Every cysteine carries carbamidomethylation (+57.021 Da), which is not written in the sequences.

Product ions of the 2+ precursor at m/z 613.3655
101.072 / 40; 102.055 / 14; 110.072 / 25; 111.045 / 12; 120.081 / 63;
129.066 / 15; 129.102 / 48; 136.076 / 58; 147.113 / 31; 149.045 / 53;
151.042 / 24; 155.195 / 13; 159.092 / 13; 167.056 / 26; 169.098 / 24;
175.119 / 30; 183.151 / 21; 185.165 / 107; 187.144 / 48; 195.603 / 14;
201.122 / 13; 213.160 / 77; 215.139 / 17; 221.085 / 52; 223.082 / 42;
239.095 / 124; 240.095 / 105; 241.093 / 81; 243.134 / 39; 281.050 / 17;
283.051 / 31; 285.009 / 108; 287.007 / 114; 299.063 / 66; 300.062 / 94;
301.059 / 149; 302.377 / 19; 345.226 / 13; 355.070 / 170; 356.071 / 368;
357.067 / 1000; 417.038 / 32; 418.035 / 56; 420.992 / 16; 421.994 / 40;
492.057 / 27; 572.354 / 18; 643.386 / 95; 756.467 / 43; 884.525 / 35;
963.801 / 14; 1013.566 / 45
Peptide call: VLEQIANLVAR
Probability correct: 90%
Modifications: none
Formula: C54H96N16O16
Backbone bonds with an ion: 7 of 10
Order not fixed by the main ion series: V1-L2, N7-L8, V9-A10
Peak assignments:
  185.165 a2
  643.386 y6
  213.160 b2
  1013.566 y9
  756.467 y7
  101.072 imm Q
  884.525 y8
  175.119 y1
  572.354 y5
  102.055 imm E
  345.226 y3

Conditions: Digestion was done with trypsin. Acquisition was done on Orbitrap Fusion. Note that fragments of known charge are reported as if singly charged.